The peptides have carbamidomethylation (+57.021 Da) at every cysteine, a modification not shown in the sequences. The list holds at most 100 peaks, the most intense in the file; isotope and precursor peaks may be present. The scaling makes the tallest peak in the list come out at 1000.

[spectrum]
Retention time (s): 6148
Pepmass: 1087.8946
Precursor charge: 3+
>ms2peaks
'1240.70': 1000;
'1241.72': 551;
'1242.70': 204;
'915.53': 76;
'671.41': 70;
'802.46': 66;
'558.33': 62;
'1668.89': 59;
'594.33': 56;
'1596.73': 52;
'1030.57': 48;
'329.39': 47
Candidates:
1. ALATAGHSIAASHGYADGEQIPLDLMIAAIQR [tentative, 60%]
Neutral mass: 3260.662 Da
Annotation: [(1240.70, "y11"), (1241.72, "y11 isotope"), (915.53, "y8"), (671.41, "y6"), (802.46, "y7"), (558.33, "y5"), (1030.57, "y9")]

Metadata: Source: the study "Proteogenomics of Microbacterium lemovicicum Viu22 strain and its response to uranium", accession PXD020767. The sample analysed here came from Microbacterium sp. LEw-1055. Recorded for this sample: strain: Viu22. Proteins were cut into peptides with trypsin. Acquisition was done on Q Exactive HF.